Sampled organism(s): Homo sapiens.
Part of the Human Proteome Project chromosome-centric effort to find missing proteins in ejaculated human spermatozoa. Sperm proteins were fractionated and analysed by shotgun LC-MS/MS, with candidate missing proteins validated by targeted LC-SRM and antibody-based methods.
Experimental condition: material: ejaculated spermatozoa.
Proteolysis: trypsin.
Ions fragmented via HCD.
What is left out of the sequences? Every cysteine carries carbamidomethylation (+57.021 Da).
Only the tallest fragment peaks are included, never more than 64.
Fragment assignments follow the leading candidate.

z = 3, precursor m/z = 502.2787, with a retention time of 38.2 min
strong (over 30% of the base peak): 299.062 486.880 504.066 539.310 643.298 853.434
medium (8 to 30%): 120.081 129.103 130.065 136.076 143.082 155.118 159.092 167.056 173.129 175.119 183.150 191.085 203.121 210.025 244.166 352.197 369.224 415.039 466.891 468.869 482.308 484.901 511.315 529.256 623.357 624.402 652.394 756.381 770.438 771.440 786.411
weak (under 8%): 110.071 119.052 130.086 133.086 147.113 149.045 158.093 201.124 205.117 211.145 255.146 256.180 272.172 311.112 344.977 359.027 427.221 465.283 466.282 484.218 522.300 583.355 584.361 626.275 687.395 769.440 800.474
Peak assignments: y1 +R at 175.119; y2 +P at 272.172; y3 +P at 369.224; y4 +C at 529.256; y5 +N at 643.298; y6 +L at 756.381; y7 +P at 853.434; y7^2 at 427.221; b2 +RV at 256.180; b4 +PW at 539.310; b5 +L at 652.394; y1-NH3 at 158.093; y2-NH3 at 255.146; y3-NH3 at 352.197; y5-NH3 at 626.275; b2-NH3^2 at 120.081; a4 at 511.315; a5 at 624.402; imm W at 159.092
Candidate sequences:
1. RVPWLPLNCPPR (almost certain)
Modifications: only the fixed ones
Molecular formula: C69H109N21O15S
Calculated monoisotopic mass: 1503.8133 Da
Bonds covered: 9 of 11
Source protein: NACHT domain- and WD repeat-containing protein 1 (NWD1, Q149M9)
Protein's organism: Homo sapiens